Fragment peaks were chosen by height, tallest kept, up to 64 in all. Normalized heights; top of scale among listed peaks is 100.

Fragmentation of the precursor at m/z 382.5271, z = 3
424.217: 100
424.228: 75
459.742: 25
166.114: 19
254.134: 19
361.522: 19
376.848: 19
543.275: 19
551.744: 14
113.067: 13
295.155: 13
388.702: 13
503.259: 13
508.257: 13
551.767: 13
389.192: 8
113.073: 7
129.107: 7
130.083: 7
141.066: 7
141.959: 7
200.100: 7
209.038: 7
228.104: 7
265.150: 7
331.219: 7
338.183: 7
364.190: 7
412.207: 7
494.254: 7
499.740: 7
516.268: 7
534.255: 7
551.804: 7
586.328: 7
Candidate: (+26)-NSAATTQDRR (more likely than not)
Observed mass: 1144.559 Da
Peak identities:
424.217: 100 <?>
424.228: 75 <y7++>
459.742: 25 <y8++>
166.114: 19 <y2++>
254.134: 19 <?>
361.522: 19 <?>
376.848: 19 <precursor-NH3+++>
543.275: 19 <?>
551.744: 14 <?>
113.067: 13 <?>
295.155: 13 <?>
388.702: 13 <y6++>
503.259: 13 <y9++>
508.257: 13 <?>
551.767: 13 <?>
389.192: 8 <?>
113.073: 7 <a1>
129.107: 7 <?>
130.083: 7 <?>
141.066: 7 <b1>
141.959: 7 <?>
200.100: 7 <a2>
209.038: 7 <?>
228.104: 7 <b2>
265.150: 7 <?>
331.219: 7 <y2>
338.183: 7 <y5++>
364.190: 7 <?>
412.207: 7 <?>
494.254: 7 <y9-H2O++>
499.740: 7 <?>
516.268: 7 <?>
534.255: 7 <?>
551.804: 7 <?>
586.328: 7 <?>

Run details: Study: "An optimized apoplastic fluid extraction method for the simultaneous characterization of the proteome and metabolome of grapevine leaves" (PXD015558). The sample is from Vitis vinifera. Recorded for this sample: material: leaf apoplastic fluid; extract: apoplastic proteins, methanol/ammonium acetate precipitated, in-gel trypsin digest. Digestion enzyme: trypsin. The instrument used was TripleTOF 6600.